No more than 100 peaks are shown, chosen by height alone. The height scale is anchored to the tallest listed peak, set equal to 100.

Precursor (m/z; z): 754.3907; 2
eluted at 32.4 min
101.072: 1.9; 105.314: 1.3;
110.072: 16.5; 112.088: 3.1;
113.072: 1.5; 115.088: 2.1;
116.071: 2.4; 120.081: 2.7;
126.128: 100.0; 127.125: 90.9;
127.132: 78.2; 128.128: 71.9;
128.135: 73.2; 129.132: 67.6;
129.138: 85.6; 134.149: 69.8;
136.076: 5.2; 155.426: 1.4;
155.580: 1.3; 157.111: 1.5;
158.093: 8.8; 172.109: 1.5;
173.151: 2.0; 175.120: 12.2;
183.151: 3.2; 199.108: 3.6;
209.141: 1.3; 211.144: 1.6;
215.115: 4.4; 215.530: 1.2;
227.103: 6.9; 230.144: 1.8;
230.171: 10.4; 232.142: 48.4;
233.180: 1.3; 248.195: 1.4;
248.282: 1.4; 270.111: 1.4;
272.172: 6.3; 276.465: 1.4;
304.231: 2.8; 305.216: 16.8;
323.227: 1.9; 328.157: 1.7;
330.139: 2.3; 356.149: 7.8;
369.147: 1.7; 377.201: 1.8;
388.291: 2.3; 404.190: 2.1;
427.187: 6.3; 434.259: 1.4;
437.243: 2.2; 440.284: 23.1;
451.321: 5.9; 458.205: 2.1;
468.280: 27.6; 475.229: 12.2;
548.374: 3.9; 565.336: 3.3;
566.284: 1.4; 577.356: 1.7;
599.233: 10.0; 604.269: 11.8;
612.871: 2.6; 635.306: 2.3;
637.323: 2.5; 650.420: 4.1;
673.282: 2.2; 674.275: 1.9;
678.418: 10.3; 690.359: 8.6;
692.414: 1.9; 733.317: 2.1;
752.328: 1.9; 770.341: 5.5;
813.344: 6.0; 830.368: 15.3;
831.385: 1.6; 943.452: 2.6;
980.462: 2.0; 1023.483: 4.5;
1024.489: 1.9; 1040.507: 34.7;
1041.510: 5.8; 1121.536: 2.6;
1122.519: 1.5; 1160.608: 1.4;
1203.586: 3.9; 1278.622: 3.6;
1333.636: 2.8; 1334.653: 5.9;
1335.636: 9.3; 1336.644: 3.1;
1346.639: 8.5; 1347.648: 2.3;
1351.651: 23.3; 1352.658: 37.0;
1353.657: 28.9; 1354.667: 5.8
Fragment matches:
- 175.120: y1 +R
- 232.142: y2 +G
- 404.190: y4 +GD
- 475.229: y5 +A
- 604.269: y6 +E
- 733.317: y7 +E
- 830.368: y8 +P
- 943.452: y9 +L
- 1040.507: y10 +P
- 468.280: b1 +[+304.2071]-Y
- 565.336: b2 +P
- 678.418: b3 +L
- 158.093: y1-NH3
- 215.115: y2-NH3
- 330.139: y3-NH3
- 458.205: y5-NH3
- 813.344: y8-NH3
- 1023.483: y10-NH3
- 440.284: a1
- 650.420: a3
- 183.151: int(PL-CO)
- 199.108: int(PE-CO)
- 211.144: int(PL)
- 227.103: int(PE)
- 356.149: int(PEE)
- 427.187: int(PEEA)
- 437.243: int(PLPE)
- 566.284: int(PLPEE)
- 599.233: int(PEEAGD)
- 637.323: int(PLPEEA)
- 112.088: imm. R-NH3
- 136.076: imm. Y
- 305.216: whole tag
- 126.128: tag reporter
- 127.125: tag reporter
- 127.132: tag reporter
- 128.128: tag reporter
- 128.135: tag reporter
- 129.132: tag reporter
- 129.138: tag reporter
- 134.149: tag reporter
- 1024.489: y10-NH3 iso1
- 1041.510: y10 iso1
Peptide call: [+304.2071]-YPLPEEAGDGR
Confidence in the match: 99%
Other possibilities: none in contention
Calculated mass: 1506.7639 Da
Mass error: +1.9 ppm
Share of listed intensity explained: 79%
Bond coverage: 9 of 10
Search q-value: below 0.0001
Protein match: Neuronal tyrosine-phosphorylated phosphoinositide-3-kinase adapter 1 (Nyap1, Q6PFX7)

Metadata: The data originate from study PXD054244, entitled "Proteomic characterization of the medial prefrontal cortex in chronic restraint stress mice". The biological source of the sample is Mus musculus. Conditions of this sample: material: medial prefrontal cortex. Enzymatic digestion was performed using trypsin. Instrument used: Orbitrap Fusion Lumos.